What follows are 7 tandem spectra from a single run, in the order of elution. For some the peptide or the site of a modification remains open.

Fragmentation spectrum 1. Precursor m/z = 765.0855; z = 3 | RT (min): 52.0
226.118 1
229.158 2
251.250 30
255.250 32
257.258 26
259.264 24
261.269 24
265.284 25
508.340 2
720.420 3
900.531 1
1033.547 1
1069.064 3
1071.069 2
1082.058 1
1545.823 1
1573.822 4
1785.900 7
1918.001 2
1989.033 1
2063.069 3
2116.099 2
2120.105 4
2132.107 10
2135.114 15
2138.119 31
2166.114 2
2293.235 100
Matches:
1. [TMTpro]-AQVSARPQESSQPDGK[TMTpro], probability 0.60
Neutral mass: 2292.235 Da
What each peak is: y2 = 508.340, y4 = 720.420, y15 = 1918.001, b12 = 1573.822, b14 = 1785.900, a12 = 1545.823, prec = 2293.235

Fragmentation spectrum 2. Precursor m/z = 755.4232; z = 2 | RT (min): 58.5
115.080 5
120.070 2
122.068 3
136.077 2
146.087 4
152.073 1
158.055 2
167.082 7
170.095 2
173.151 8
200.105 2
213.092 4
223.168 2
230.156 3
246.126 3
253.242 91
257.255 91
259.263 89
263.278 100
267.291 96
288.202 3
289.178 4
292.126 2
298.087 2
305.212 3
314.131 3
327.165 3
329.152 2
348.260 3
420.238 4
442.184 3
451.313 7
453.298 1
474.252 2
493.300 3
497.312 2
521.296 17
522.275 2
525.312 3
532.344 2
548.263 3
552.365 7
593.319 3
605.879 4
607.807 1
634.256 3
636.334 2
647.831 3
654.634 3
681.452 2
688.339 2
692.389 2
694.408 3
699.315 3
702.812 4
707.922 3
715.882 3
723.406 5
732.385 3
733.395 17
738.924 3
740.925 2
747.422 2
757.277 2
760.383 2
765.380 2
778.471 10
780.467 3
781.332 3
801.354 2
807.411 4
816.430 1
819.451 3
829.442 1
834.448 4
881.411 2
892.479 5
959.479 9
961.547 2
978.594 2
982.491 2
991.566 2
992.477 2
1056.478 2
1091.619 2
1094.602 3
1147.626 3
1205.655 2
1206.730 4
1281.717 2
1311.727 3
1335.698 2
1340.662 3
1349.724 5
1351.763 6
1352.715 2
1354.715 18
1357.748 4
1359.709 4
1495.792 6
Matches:
1. [TMTpro]-DTPNPETK[TMTpro], probability 0.90
Neutral mass: 1508.832 Da
What each peak is: y1 = 451.313, y2 = 552.365, y4 = 778.471, b1 = 420.238, b2 = 521.296, b4 = 732.385, b5 = 829.442, a2 = 493.300, cleaved tag = 305.212

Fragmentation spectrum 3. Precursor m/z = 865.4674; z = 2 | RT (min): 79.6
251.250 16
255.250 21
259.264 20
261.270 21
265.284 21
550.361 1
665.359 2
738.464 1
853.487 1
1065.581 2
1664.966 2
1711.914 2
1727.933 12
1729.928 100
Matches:
1. [TMTpro]-C[Carbamidomethyl]LSPDDSTVK[TMTpro], probability 0.90
Neutral mass: 1728.920 Da
What each peak is: y4 = 738.464, y5 = 853.487, y7 = 1065.581, b3 = 665.359, prec = 1729.928

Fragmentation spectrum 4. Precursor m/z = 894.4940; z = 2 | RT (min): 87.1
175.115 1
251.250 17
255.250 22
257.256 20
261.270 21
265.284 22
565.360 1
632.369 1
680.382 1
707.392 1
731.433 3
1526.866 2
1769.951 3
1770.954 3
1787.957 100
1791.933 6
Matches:
1. [TMTpro]-VNNVYDVDNK[TMTpro], probability 0.90
Neutral mass: 1786.973 Da
What each peak is: y2 = 565.360, y3 = 680.382, b3 = 632.369, b4 = 731.433

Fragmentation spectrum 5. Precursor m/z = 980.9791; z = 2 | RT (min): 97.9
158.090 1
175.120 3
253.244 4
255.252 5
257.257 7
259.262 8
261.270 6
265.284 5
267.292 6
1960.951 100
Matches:
1. [TMTpro]-QFYGEVC[Carbamidomethyl]GLGQQDR, probability 0.60
Neutral mass: 1959.944 Da
What each peak is: y1 = 175.120, y1-NH3 = 158.090, prec = 1960.951

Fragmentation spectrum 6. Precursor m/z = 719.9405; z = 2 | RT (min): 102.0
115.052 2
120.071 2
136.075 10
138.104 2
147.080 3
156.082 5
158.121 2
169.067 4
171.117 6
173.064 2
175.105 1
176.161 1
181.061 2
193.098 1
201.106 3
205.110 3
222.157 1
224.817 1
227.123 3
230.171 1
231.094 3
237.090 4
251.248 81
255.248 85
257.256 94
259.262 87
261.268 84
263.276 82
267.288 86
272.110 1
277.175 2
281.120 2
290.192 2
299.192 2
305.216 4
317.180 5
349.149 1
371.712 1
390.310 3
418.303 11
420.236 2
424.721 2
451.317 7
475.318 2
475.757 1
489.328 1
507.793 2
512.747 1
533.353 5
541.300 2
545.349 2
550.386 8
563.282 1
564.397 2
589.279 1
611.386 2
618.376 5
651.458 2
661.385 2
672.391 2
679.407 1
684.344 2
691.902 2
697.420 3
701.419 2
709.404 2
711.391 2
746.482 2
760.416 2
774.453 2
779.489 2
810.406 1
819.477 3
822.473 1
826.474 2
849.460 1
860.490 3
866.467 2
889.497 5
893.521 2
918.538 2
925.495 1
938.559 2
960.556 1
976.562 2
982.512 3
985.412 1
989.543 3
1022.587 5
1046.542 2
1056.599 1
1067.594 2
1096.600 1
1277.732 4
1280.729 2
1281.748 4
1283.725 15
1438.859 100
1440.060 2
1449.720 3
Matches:
1. [TMTpro]-LGGELDVK[TMTpro], probability 0.90
Neutral mass: 1437.866 Da
What each peak is: y1 = 451.317, y2 = 550.386, b1 = 418.303, b2 = 475.318, b4 = 661.385, b5 = 774.453, b6 = 889.497, y2-NH3 = 533.353, a1 = 390.310

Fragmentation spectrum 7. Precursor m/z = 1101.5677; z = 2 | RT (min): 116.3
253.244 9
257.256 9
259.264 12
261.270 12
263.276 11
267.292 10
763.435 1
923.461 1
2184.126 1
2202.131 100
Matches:
1. [TMTpro]-DVMIC[Carbamidomethyl]PDTSLEDAK[TMTpro], probability 0.60
Neutral mass: 2201.121 Da
What each peak is: b4 = 763.435, b5 = 923.461, prec = 2202.131

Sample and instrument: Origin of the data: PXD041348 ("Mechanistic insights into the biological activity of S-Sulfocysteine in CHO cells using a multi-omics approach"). The sample was obtained from Cricetulus griseus. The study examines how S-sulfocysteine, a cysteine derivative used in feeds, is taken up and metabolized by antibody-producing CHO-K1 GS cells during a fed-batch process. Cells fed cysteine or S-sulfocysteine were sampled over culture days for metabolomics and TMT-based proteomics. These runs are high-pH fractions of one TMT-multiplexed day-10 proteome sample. The sample: run type: fraction series; strain: CHO-K1 GS; material: cells; extract: tryptic peptides, high pH reversed-phase fraction; fraction: fraction 2. The protease here was trypsin. Instrument: timsTOF Pro.